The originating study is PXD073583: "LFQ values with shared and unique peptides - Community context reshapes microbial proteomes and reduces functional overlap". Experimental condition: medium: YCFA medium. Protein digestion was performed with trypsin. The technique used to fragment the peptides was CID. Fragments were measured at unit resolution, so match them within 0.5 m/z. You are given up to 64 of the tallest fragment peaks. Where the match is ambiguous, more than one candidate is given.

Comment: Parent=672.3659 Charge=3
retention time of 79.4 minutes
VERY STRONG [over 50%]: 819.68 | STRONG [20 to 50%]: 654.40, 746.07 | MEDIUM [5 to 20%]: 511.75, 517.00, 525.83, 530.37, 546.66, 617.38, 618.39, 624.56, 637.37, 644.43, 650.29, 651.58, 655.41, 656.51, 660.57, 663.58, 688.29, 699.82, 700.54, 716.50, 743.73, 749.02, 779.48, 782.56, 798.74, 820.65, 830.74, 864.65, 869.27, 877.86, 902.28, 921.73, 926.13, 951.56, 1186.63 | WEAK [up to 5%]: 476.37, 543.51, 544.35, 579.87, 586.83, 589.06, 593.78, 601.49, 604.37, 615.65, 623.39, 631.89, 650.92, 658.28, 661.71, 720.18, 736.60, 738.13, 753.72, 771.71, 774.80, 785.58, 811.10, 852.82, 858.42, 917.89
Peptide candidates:
* VLPSNIDNAFDLVSEIIR: 0.90
Molecular formula: C90H147N23O29; From protein: Peptidase M16C associated domain-containing protein (SAMN02745229_02313, A0A1M5ZJ45); Protein positions: 632-649; Order not shown by the fragments: V1-L2, P3-I6, D7-D11, E15-I16, I17-R18
Peak labels: 617.38 = y5; 902.28 = y16++; 864.65 = b16++; 743.73 = b14++; 716.50 = y6; 1186.63 = b11; 618.39 = y5 13C; 530.37 = y4; 624.56 = b6